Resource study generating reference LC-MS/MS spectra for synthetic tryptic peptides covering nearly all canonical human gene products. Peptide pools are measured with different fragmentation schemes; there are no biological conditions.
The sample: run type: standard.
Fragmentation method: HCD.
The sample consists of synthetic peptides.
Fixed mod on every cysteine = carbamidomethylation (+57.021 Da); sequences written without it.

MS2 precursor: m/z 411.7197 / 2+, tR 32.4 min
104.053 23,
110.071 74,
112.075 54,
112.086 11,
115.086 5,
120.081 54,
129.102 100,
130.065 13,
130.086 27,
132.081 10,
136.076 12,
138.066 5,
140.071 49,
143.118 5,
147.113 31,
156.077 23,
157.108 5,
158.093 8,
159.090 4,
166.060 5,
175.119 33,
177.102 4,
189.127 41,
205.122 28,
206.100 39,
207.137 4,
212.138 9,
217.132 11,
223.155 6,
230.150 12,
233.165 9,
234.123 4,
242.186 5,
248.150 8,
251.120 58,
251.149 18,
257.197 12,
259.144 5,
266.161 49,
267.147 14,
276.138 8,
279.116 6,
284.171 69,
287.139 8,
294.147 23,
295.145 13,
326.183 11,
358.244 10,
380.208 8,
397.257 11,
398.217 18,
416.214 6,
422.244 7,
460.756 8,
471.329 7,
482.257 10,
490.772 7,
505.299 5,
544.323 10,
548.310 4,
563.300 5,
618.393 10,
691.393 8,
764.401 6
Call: MFFIHK
Assignment confidence: 0.98
Other candidates: none
Monoisotopic mass: 821.4258 Da; Mass error: -1.2 ppm; Observed mass: 821.425 Da
Assignments: 104.053 M immonium, 110.071 H immonium, 120.081 F immonium, 129.102 y1-H2O, 130.086 y1-NH3, 147.113 y1, 251.120 a2, 266.161 y2-H2O, 267.147 y2-NH3, 279.116 b2, 284.171 y2, 397.257 y3, 398.217 internal-FIH, 544.323 y4, 691.393 y5